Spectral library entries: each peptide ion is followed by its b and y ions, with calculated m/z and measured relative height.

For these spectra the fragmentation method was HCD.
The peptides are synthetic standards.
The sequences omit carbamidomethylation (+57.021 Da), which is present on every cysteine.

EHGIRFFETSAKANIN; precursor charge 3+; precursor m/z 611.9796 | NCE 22
851.439 40% b(15)(2+);
784.415 100% y(14)(2+);
508.751 20% b(8)(2+);
267.109 60% b(2);
133.061 60% y(1)

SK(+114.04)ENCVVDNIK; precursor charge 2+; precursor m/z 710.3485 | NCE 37
1090.520 86% y(9);
1046.457 6% b(8);
961.477 55% y(8);
847.434 38% y(7);
832.362 16% b(6);
733.293 12% b(5);
687.404 38% y(6);
588.335 83% y(5);
573.263 6% b(4);
489.267 100% y(4);
459.220 46% b(3);
374.240 73% y(3);
330.177 37% b(2);
260.197 35% y(2);
147.113 74% y(1)

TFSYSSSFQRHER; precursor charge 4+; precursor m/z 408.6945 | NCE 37
692.324 14% y(11)(2+);
648.808 19% y(10)(2+);
567.276 89% y(9)(2+);
523.760 45% y(8)(2+);
480.244 43% y(7)(2+);
441.220 42% y(3);
436.728 28% y(6)(2+);
363.194 22% y(5)(2+);
336.155 14% b(3);
304.162 16% y(2);
299.164 6% y(4)(2+);
291.488 2% y(6)(3+);
249.123 32% b(2);
175.119 100% y(1)

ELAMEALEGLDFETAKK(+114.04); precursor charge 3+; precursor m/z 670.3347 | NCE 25
1364.706 3% y(11);
1251.622 21% y(10);
1172.550 4% b(11);
1122.579 39% y(9);
1065.557 8% y(8);
952.473 49% y(7);
944.439 10% b(9);
940.477 3% y(16)(2+);
887.418 4% b(8);
883.935 69% y(15)(2+);
874.924 8% b(16)(2+);
848.417 50% y(14)(2+);
837.446 34% y(6);
782.896 100% y(13)(2+);
758.375 8% b(7);
718.375 68% y(12)(2+);
690.378 32% y(5);
682.856 36% y(11)(2+);
645.291 14% b(6);
626.314 29% y(10)(2+);
574.254 9% b(5);
561.793 15% y(9)(2+);
561.336 35% y(4);
533.282 3% y(8)(2+);
476.740 7% y(7)(2+);
460.288 17% y(3);
445.212 6% b(4);
419.227 9% y(6)(2+);
389.251 14% y(2);
314.171 23% b(3);
243.134 35% b(2)

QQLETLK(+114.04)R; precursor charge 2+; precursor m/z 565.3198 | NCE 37
1001.574 8% y(7);
873.515 100% y(6);
760.431 93% y(5);
631.389 92% y(4);
530.341 30% y(3);
417.257 23% y(2);
370.208 3% b(3);
257.124 13% b(2);
175.119 42% y(1)

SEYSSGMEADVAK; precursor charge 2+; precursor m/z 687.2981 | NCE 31
1157.514 39% y(11);
994.451 85% y(10);
907.419 82% y(9);
820.387 64% y(8);
763.365 16% y(7);
632.325 26% y(6);
611.231 1% b(6);
579.261 7% y(11)(2+);
554.209 2% b(5);
503.282 23% y(5);
497.729 2% y(10)(2+);
467.177 5% b(4);
454.213 2% y(9)(2+);
432.245 15% y(4);
382.186 1% y(7)(2+);
380.145 20% b(3);
317.218 18% y(3);
218.150 19% y(2);
217.082 100% b(2);
147.113 8% y(1)

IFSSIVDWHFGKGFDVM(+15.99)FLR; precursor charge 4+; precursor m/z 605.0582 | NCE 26
1079.033 3% y(18)(2+);
1035.517 7% y(17)(2+);
1000.492 4% y(8);
992.001 10% y(16)(2+);
935.459 29% y(15)(2+);
885.925 21% y(14)(2+);
828.411 9% y(13)(2+);
796.402 3% y(6);
768.714 23% y(19)(3+);
735.372 10% y(12)(2+);
719.691 100% y(18)(3+);
690.680 17% y(17)(3+);
681.375 4% y(5);
666.842 7% y(11)(2+);
661.670 16% y(16)(3+);
623.975 13% y(15)(3+);
593.308 4% y(10)(2+);
590.952 3% y(14)(3+);
582.307 3% y(4);
552.610 7% y(13)(3+);
348.192 3% b(3);
261.160 26% b(2)

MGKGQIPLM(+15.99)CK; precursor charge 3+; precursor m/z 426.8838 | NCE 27
962.480 4% y(8);
777.400 2% y(6);
664.316 100% y(5);
615.328 15% b(6);
574.302 21% y(10)(2+);
567.263 20% y(4);
502.244 47% b(5);
454.179 18% y(3);
374.186 1% b(4);
356.694 1% b(7)(2+);
332.661 57% y(5)(2+);
317.164 3% b(3);
308.168 1% b(6)(2+);
307.143 9% y(2);
251.626 2% b(5)(2+);
147.113 2% y(1)

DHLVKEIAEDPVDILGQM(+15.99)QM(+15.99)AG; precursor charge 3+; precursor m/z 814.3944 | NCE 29
1150.574 24% b(10);
1035.547 14% b(9);
1010.506 4% b(18)(2+);
980.454 2% y(9);
936.989 4% b(17)(2+);
906.504 9% b(8);
872.959 2% b(16)(2+);
867.370 13% y(8);
844.449 8% b(15)(2+);
835.467 12% b(7);
787.907 34% b(14)(2+);
754.286 11% y(7);
731.365 100% b(13)(2+);
722.383 18% b(6);
697.264 2% y(6);
673.851 21% b(12)(2+);
624.317 15% b(11)(2+);
593.341 4% b(5);
575.791 34% b(10)(2+);
569.206 12% y(5);
518.277 13% b(9)(2+);
465.246 16% b(4);
422.170 8% y(4);
366.177 22% b(3);
294.112 15% y(3);
253.093 29% b(2);
233.126 2% b(4)(2+);
147.076 4% y(2)

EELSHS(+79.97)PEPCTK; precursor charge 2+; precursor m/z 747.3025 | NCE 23
1246.445 8% b(10);
1122.429 16% y(9);
1035.396 14% y(8);
989.361 57% b(8);
898.338 17% y(7);
763.266 27% b(6);
731.339 58% y(6);
682.781 11% y(11)(2+);
618.260 41% y(10)(2+);
596.267 21% b(5);
561.718 19% y(9)(2+);
518.202 11% y(8)(2+);
505.244 100% y(4);
259.092 10% b(2);
147.113 7% y(1)

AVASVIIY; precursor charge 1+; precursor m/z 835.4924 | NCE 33
541.334 48% b(6);
428.250 100% b(5);
329.182 92% b(4);
295.165 30% y(2);
242.150 52% b(3);
171.113 45% b(2)

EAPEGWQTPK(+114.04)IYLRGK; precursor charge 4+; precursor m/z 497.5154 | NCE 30
1088.657 4% y(8);
991.605 2% y(7);
845.457 5% y(13)(2+);
780.936 9% y(12)(2+);
752.425 2% y(11)(2+);
749.467 9% y(6);
670.283 1% b(6);
659.385 11% y(10)(2+);
636.383 13% y(5);
596.325 26% y(14)(3+);
595.356 29% y(9)(2+);
544.832 100% y(8)(2+);
496.306 5% y(7)(2+);
484.204 1% b(5);
473.319 4% y(4);
397.240 4% y(9)(3+);
375.237 1% y(6)(2+);
363.557 16% y(8)(3+);
360.235 2% y(3);
318.695 2% y(5)(2+);
204.134 1% y(2);
201.087 6% b(2);
147.113 3% y(1)

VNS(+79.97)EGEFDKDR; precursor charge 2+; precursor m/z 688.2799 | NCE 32
1276.484 1% y(10);
1201.441 2% b(10);
1162.441 9% y(9);
995.443 36% y(8);
866.400 100% y(7);
809.379 26% y(6);
680.336 54% y(5);
638.746 6% y(10)(2+);
510.160 2% b(4);
498.225 13% y(8)(2+);
433.704 17% y(7)(2+);
418.241 48% y(3);
405.193 2% y(6)(2+);
381.117 8% b(3);
340.672 3% y(5)(2+);
290.146 15% y(2);
214.119 32% b(2);
175.119 45% y(1)

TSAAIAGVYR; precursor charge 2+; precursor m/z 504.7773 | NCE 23
907.500 4% y(9);
820.468 42% y(8);
749.430 36% y(7);
678.393 49% y(6);
671.372 1% b(8);
572.304 1% b(7);
565.309 100% y(5);
515.282 12% b(6);
494.272 59% y(4);
454.253 3% y(9)(2+);
444.245 23% b(5);
437.251 4% y(3);
410.737 6% y(8)(2+);
375.219 1% y(7)(2+);
339.700 4% y(6)(2+);
338.182 6% y(2);
331.161 44% b(4);
260.124 17% b(3);
189.087 24% b(2);
175.119 2% y(1)